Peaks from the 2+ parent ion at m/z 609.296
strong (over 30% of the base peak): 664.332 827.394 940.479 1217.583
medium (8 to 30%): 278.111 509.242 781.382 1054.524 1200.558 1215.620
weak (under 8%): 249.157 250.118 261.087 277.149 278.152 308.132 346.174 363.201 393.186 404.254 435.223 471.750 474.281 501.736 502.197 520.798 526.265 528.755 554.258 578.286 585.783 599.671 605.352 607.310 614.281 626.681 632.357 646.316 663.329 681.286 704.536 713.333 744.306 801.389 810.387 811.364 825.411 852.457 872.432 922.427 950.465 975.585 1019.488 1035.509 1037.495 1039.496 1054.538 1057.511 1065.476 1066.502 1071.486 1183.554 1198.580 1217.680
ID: YNLYGK(+86.04)DMK
Confidence: probable, 90%
Elemental formula: C55H84N12O17S; Backbone bonds with an ion: 8 of 8; From protein: Glutathione S-transferase A3 (Gsta3, P30115); Measured neutral mass: 1216.577 Da
Assignments:
| m/z | ion |
|---|---|
| 1217.58 | precursor |
| 827.39 | y6 |
| 940.48 | y7 |
| 664.33 | y5 |
| 1054.52 | y8 |
| 278.11 | b2 |
| 607.31 | y4 |
| 554.26 | b4 |
| 526.27 | a4 |
| 278.15 | y2 |
| 1037.50 | y8-NH3 |
| 825.41 | b6 |
| 435.22 | int. YGK(+86.04) |
| 250.12 | a2 |
| 363.20 | a3 |
| 646.32 | y5-H2O |
| 1071.49 | b8 |
| 261.09 | b2-NH3 |
| 922.43 | b7-H2O |

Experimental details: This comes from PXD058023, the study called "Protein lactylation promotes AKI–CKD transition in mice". Derived from Mus musculus. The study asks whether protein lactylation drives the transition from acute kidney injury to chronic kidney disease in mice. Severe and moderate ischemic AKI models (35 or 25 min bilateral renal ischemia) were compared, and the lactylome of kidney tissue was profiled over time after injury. Recorded for this sample: material: kidney. The protease here was trypsin. The measurements were made on timsTOF Pro. Where isotope peaks gave a fragment's charge, it was converted to its singly charged m/z.